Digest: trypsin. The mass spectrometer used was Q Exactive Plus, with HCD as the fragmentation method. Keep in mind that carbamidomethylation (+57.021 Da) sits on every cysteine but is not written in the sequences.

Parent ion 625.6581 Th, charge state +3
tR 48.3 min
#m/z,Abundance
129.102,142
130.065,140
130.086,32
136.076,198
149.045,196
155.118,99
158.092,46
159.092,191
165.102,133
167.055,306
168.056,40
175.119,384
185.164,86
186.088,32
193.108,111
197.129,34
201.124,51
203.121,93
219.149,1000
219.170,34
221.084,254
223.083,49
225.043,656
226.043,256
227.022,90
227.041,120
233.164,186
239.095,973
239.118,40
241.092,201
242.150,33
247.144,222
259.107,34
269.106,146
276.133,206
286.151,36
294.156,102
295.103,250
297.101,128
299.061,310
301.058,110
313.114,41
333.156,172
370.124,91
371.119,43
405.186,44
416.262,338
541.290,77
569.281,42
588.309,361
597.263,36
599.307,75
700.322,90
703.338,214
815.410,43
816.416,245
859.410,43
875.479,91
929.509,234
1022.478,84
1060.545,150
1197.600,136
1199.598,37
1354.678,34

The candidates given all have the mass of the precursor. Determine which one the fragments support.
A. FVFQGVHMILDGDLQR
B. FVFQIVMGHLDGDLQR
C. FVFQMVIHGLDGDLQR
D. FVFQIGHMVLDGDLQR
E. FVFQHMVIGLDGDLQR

(A)
The matched b and y ions number 10 for A, 6 for B, 6 for C, 6 for D and 6 for E.

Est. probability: 99%
Assigned peaks: [(158.092, "y1-NH3"), (175.119, "y1"), (219.149, "a2"), (247.144, "b2"), (286.151, "y2-NH3"), (294.156, "internal GVH"), (333.156, "internal FQG"), (416.262, "y3"), (588.309, "y5"), (599.307, "y10 2+"), (703.338, "y6"), (816.416, "y7"), (929.509, "y8"), (1060.545, "y9"), (1197.600, "y10")]